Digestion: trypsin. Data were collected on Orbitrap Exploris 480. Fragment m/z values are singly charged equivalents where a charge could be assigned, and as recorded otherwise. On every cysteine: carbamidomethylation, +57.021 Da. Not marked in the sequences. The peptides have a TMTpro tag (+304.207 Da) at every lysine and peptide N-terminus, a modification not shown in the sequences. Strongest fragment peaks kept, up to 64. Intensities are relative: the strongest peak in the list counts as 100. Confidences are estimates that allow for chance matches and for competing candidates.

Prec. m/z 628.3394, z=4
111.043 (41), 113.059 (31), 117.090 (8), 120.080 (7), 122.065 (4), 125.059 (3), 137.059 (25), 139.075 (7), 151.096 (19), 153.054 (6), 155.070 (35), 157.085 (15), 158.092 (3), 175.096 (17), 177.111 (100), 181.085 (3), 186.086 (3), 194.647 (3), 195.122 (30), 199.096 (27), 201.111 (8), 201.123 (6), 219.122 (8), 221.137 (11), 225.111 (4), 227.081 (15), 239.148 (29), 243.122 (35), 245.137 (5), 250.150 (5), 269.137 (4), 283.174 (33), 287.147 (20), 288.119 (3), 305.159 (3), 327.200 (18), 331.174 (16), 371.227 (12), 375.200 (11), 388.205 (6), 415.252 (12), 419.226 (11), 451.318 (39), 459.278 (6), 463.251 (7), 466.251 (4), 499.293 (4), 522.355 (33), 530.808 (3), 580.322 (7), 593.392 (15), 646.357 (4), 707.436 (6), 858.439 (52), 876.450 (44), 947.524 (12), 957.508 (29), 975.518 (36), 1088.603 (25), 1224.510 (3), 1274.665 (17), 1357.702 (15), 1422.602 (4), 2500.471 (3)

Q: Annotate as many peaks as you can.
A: b5-H2O at 858.439, b5 at 876.450, y1 at 451.318, b6 at 975.518, y2 at 522.355, b6-H2O at 957.508, b7 at 1088.603, b9 at 1274.665, b10-H2O at 1357.702, y3 at 593.392, a6 at 947.524, b8 2+ at 580.322, imm(F) at 120.080, b4 2+ at 388.205, y4 at 707.436, b2 2+ at 250.150, b2 at 499.293, b3 at 646.357, int(ADT) at 288.119

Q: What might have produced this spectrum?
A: {"GHFETVIADTAEDLNAAK": 0.99}